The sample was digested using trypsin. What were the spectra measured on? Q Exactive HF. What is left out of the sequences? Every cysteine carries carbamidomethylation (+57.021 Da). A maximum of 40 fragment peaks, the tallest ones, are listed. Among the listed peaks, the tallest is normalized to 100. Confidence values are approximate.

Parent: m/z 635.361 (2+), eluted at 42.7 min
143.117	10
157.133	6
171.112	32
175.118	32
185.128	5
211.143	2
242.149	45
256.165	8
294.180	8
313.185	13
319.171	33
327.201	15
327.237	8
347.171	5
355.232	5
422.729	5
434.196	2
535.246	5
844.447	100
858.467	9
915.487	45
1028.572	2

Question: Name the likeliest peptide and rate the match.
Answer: VAAIAPLVTN[Deamidated]GSR [0.99]

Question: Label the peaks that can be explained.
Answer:
| m/z | ion |
|---|---|
| 175.12 | y1 |
| 319.17 | y3 |
| 434.20 | y4 |
| 535.25 | y5 |
| 844.45 | y8 |
| 422.73 | y8++ |
| 915.49 | y9 |
| 1028.57 | y10 |
| 171.11 | b2 |
| 242.15 | b3 |
| 355.23 | b4 |
| 143.12 | a2 |
| 327.24 | a4 |
| 157.13 | int. AI-CO |
| 185.13 | int. AI |
| 211.14 | int. PL |
| 256.17 | int. AAI |
| 327.20 | int. AAIA |

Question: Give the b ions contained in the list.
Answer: b2, b3 and b4.

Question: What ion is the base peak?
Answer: The ion at m/z 844.447 is y8, corresponding to the last 8 residues (PLVTNGSR), charge 1+.